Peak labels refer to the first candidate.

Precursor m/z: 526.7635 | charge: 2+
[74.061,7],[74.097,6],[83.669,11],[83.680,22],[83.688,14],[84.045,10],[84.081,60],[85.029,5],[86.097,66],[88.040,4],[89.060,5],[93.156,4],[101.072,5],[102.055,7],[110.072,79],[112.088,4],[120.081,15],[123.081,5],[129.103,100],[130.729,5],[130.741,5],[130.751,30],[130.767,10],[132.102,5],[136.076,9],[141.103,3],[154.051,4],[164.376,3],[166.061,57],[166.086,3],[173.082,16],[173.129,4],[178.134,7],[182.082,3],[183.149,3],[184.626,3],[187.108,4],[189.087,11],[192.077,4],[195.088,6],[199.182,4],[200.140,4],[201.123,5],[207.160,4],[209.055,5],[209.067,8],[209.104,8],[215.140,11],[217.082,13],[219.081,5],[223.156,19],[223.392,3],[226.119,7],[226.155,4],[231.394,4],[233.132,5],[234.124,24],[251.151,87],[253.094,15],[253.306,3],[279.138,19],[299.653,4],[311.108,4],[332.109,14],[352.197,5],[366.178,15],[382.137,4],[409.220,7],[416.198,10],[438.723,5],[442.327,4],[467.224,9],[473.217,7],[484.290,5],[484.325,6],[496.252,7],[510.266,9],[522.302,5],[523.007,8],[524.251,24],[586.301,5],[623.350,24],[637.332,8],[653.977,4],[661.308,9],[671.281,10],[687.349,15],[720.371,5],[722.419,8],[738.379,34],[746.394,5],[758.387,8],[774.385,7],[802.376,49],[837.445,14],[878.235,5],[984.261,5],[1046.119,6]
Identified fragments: y1 +L = 132.102, y2 +M(ox) = 279.138, y3 +H = 416.198, y4 +G = 473.217, y5 +L = 586.301, y6 +T = 687.349, y7 +D = 802.376, b2 +IH = 251.151, b3 +D = 366.178, b4 +T = 467.224, b6 +LG = 637.332, b7 +H = 774.385, y2-CH4SO = 215.140, y3-CH4SO = 352.197, y4-CH4SO = 409.220, y5-CH4SO = 522.302, y6-CH4SO = 623.350, y7-CH4SO = 738.379, a2 = 223.156, a7 = 746.394, imm. T = 74.061, imm. L/I = 86.097, imm. D = 88.040, imm. H = 110.072
Candidates, best first:
1) IHDTLGHM(ox)L (prob. 99%)
Monoisotopic mass: 1051.5121 Da | Explained intensity: 40% | Protein: HEAT repeat-containing protein 5B (HEATR5B, Q9P2D3) | Residues: 1169-1177 | Residues whose order the peaks leave open: I1-H2

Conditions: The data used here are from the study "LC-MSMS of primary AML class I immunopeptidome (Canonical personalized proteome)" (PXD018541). Taxonomy: Homo sapiens. Sample details: material: leukemic blasts; clinical group: acute myeloid leukemia; extract: MHC class I peptides. Enzyme: none (no digestion step). Spectrometer: Q Exactive HF.